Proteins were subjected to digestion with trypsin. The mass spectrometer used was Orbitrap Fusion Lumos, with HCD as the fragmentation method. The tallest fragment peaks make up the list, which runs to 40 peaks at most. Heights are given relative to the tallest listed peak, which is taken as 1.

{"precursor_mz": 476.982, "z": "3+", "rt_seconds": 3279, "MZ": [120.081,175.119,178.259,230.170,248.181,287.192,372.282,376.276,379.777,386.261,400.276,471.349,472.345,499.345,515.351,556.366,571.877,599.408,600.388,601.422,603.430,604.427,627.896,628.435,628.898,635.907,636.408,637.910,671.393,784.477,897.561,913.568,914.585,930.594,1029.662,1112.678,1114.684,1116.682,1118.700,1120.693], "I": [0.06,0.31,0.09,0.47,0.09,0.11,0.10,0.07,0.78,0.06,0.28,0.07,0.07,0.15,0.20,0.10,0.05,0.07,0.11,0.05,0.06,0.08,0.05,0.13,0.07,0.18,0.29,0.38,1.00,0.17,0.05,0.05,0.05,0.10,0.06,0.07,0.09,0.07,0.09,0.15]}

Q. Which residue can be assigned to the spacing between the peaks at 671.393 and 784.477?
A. The distance between the peaks is 113.084, which fits the residue mass of leucine or isoleucine (L/I), 113.084.

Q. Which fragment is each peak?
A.
- y_1, 175.12
- whole tag, 230.17
- b_1, 287.19
- a_2, 372.28
- y_4²⁺, 379.78
- b_2, 400.28
- a_3, 471.35
- b_3, 499.35
- y_2-NH3, 515.35
- b_4, 556.37
- y_8²⁺, 571.88
- y_3-NH3, 628.44
- b_5, 671.39
- b_6, 784.48
- b_7, 897.56
- y_6-NH3, 913.57
- y_6, 930.59
- y_7, 1029.66

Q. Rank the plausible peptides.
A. (tmt)-GLVGDIIK(tmt)R, secure

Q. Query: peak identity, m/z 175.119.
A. m/z 175.119 = y_1; the last residue (R), charge 1+.